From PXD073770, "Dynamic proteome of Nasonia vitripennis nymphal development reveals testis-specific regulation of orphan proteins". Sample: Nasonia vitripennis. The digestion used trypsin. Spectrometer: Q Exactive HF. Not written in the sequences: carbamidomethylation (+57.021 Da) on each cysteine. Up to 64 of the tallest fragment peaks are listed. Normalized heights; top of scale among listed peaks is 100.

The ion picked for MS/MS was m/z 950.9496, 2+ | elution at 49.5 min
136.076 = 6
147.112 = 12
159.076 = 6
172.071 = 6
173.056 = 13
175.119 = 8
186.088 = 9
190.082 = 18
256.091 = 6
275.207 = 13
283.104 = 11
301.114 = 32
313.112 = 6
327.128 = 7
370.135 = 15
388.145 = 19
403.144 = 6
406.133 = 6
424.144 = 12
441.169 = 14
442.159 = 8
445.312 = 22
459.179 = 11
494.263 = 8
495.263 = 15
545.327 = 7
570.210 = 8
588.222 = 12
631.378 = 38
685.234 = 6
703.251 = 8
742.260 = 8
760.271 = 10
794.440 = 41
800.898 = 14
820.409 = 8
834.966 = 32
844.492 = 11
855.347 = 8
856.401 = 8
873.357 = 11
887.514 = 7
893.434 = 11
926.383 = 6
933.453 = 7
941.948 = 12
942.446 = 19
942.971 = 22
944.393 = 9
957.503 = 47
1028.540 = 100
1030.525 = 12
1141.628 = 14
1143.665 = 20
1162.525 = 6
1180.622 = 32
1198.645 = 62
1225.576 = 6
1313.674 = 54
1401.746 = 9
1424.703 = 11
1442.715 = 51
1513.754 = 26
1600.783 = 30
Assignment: DGQSAEDGIAYYGEGLKK
Reliability: near certain, 99%
Mods: none
Theoretical neutral mass: 1899.8850 Da
Mass error: -0.2 ppm
Matched intensity: 74%
Annotated peaks:
m/z 147.112: y1
m/z 275.207: y2
m/z 445.312: y4
m/z 631.378: y6
m/z 794.440: y7
m/z 957.503: y8
m/z 1028.540: y9
m/z 1141.628: y10
m/z 1198.645: y11
m/z 1313.674: y12
m/z 1442.715: y13
m/z 1513.754: y14
m/z 1600.783: y15
m/z 800.898: y15 2+
m/z 893.434: y17 2+
m/z 173.056: b2
m/z 301.114: b3
m/z 388.145: b4
m/z 459.179: b5
m/z 588.222: b6
m/z 703.251: b7
m/z 760.271: b8
m/z 873.357: b9
m/z 944.393: b10
m/z 1424.703: y13-H2O
m/z 283.104: b3-H2O
m/z 370.135: b4-H2O
m/z 441.169: b5-H2O
m/z 442.159: b5-NH3
m/z 570.210: b6-H2O
m/z 685.234: b7-H2O
m/z 742.260: b8-H2O
m/z 855.347: b9-H2O
m/z 926.383: b10-H2O
m/z 941.948: precursor-H2O 2+
m/z 159.076: internal SA
m/z 186.088: internal GQ
m/z 403.144: internal SAED
m/z 136.076: immonium Y
m/z 942.446: precursor-H2O 2+ isotope